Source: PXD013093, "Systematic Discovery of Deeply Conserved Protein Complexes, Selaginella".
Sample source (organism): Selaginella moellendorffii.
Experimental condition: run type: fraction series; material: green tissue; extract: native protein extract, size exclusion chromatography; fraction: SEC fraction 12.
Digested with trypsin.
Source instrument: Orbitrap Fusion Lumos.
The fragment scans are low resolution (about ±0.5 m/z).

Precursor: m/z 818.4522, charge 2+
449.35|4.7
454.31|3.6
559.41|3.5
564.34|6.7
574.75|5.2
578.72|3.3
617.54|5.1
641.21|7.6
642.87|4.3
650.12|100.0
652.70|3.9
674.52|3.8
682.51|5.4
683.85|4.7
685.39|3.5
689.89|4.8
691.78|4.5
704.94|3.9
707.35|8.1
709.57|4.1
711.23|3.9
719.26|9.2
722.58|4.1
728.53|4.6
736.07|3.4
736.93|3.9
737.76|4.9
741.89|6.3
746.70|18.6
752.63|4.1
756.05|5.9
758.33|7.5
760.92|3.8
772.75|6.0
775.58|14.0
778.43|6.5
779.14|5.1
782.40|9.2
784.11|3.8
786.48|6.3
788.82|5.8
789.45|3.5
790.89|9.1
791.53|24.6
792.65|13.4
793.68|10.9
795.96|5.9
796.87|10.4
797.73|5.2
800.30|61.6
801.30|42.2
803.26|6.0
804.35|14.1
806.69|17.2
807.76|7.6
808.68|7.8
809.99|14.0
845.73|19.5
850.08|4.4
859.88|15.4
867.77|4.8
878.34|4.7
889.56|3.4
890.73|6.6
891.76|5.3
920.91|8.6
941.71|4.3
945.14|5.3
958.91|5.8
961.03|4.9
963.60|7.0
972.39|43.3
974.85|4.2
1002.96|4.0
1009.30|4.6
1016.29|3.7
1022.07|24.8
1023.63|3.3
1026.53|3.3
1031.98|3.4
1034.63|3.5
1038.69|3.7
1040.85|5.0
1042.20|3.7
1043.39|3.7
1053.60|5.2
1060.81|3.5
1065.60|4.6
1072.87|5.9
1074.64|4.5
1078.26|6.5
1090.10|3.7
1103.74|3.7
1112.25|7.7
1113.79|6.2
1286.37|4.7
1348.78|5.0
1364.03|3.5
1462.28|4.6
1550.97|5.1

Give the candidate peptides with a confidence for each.
(pyro)-QLLPENIVESELLR (0.99)

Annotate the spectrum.
617.54 y5 | 746.70 y6 | 845.73 y7 | 1072.87 y9 | 650.12 y11^2 | 791.53 b7 | 890.73 b8 | 1348.78 b12 | 728.53 y6-H2O | 941.71 y8-NH3 | 792.65 b7+i

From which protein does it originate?
S-formylglutathione hydrolase (SELMODRAFT_151094, D8RYN9), residues 263 to 276.